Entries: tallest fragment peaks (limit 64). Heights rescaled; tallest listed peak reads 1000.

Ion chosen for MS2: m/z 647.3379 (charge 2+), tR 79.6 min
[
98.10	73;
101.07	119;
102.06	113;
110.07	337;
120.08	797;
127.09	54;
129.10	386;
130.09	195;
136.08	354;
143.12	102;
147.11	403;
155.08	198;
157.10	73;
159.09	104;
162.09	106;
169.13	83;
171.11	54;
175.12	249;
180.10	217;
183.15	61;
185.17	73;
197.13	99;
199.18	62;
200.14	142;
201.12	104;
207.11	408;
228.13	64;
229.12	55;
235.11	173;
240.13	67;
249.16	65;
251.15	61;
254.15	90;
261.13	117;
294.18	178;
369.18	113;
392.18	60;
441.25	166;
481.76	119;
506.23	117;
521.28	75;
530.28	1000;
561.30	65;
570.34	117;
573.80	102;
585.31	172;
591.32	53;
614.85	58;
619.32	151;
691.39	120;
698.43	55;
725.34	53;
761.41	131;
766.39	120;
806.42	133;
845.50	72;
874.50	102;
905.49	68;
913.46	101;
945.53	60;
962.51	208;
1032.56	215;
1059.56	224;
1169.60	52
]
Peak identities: y(9)++ = 530.28; immonium F = 120.08; a(2) = 207.11; y(1) = 147.11; y(1)-H2O = 129.10; immonium H = 110.07; y(9) = 1059.56; y(8) = 962.51; int(PG) = 155.08; y(1)-NH3 = 130.09; y(2) = 294.18; b(2) = 235.11; y(3) = 441.25; int(PGVDHI) = 619.32; y(6) = 806.42; y(5) = 691.39; y(8)++ = 481.76; int(PGVDH) = 506.23; int(PGVD) = 369.18; y(10)++ = 573.80; int(PGV) = 254.15; y(9)-H2O++ = 521.28; int(GV) = 157.10; y(7) = 905.49; int(HI) = 251.15; int(PG-CO) = 127.09
Call: FSPGVDHIFFK
Reliability: near certain
Mods: none
Theoretical neutral mass: 1292.6554 Da
Share of listed intensity explained: 60%
Cleavages seen: 9 of 10
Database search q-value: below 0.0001
Source protein: Extracellular matrix organizing protein FRAS1 (FRAS1, Q86XX4)
Neutral mass: 1292.661 Da

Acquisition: The analysed material came from Homo sapiens. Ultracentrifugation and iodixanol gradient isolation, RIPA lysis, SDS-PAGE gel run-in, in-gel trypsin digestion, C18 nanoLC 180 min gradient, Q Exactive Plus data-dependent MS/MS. Cleaved with trypsin. Instrument and fragmentation method: Q Exactive Plus, HCD.